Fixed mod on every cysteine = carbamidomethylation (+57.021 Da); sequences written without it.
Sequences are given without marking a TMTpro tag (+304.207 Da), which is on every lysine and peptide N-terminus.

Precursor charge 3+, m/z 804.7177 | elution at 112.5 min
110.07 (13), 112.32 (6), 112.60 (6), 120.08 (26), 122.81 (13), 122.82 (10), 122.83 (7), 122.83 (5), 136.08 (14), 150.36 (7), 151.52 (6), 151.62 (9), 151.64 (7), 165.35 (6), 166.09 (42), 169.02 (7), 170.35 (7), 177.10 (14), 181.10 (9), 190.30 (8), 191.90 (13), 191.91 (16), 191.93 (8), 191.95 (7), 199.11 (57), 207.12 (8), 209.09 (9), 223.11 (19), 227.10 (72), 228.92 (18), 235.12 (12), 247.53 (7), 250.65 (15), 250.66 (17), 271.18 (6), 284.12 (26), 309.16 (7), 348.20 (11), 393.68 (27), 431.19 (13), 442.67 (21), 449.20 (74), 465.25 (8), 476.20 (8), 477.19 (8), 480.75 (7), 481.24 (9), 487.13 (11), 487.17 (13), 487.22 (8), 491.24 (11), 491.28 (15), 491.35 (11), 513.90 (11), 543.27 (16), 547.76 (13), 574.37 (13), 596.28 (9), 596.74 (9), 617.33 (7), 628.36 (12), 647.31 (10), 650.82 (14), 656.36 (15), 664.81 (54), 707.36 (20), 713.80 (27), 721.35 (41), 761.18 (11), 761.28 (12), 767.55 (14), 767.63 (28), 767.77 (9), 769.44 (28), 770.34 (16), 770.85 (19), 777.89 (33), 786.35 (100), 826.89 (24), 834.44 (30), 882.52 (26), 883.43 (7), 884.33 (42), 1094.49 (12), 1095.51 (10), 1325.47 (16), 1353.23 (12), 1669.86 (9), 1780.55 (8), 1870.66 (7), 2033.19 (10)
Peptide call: CHS[Phospho]DPPNPHLIIPTPEGF
Estimated confidence: high
Other candidates: none close
Mods: phosphorylation on S3
Theoretical neutral mass: 2411.1306 Da
Intensity explained: 61%
Bond coverage: 10 of 17
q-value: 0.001
Observed mass: 2411.131 Da
Annotation:
ion	m/z
y1 +F	166.09
y2 +G	223.11
y4 +PE	449.20
y6 +PT	647.31
b1 +C	465.25
b4 +HS[Phospho]D	884.33
b4²⁺	442.67
b7²⁺ +PPN	596.74
b9²⁺ +PH	713.80
b10²⁺ +L	770.34
b11²⁺ +I	826.89
b12²⁺ +I	883.43
y4-H2O	431.19
b4-H3PO4	786.35
b4-H3PO4²⁺	393.68
b7-H3PO4	1094.49
b7-H3PO4²⁺	547.76
b8-H3PO4²⁺	596.28
b9-H3PO4²⁺	664.81
b10-H3PO4²⁺	721.35
b11-H3PO4²⁺	777.89
b12-H3PO4²⁺	834.44
int PT-H2O	181.10
int PT	199.11
int PH-CO	207.12
int PE-H2O	209.09
int PE	227.10
int PH	235.12
int PEG	284.12
int PPN	309.16
int PHL	348.20
int PPNPH	543.27
int PHLII	574.37
int PPNPHL	656.36
H immonium	110.07
F immonium	120.08
b10²⁺ iso1	770.85

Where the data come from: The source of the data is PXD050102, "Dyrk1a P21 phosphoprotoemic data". Source species: Mus musculus. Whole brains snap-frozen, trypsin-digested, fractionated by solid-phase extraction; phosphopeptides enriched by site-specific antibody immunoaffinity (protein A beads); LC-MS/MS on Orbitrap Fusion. Recorded for this sample: material: whole brain; time: postnatal day 21; extract: phosphopeptide immunoaffinity enrichment. The peptides come from proteins digested with trypsin. Fragmentation was carried out by HCD, with Orbitrap Fusion as the instrument.